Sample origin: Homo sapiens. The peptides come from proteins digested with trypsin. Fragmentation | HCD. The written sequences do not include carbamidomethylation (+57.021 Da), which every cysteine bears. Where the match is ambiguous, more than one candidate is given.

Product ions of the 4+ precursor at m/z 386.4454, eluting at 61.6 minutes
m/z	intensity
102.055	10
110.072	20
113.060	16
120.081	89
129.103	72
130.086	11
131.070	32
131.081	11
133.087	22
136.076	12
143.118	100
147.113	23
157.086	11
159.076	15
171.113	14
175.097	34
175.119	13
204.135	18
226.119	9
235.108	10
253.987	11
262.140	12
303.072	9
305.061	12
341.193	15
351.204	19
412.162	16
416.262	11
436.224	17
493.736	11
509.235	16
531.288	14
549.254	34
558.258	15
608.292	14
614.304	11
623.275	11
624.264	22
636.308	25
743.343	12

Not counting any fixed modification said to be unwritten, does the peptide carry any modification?
No, nothing to report.

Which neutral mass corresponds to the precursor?
By the relation M = (m/z − 1.00728) × 4, M is 1541.752 Da.

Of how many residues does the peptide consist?
The peptide is 14 residues long.

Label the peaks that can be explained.
147.113 (y1) | 204.135 (y2) | 341.193 (y3) | 614.304 (y5) | 743.343 (y6) | 436.224 (y7^2) | 493.736 (y8^2) | 558.258 (y9^2) | 636.308 (y11^2) | 171.113 (b2) | 129.103 (y1-H2O) | 130.086 (y1-NH3) | 549.254 (y9-H2O^2) | 143.118 (a2) | 102.055 (imm. E) | 110.072 (imm. H)

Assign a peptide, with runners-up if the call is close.
1. GITGVEDKESWHGK: 0.99

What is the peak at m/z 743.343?
The signal at m/z 743.343 is annotated y6: the last 6 residues (ESWHGK), charge 1+.

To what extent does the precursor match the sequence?
m/z (calc) = 386.4441; error = +3.3 ppm.

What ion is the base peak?
The peak at m/z 143.118 is assigned to a2, which represents the first 2 residues (GI), charge 1+, minus CO.

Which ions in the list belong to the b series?
b2.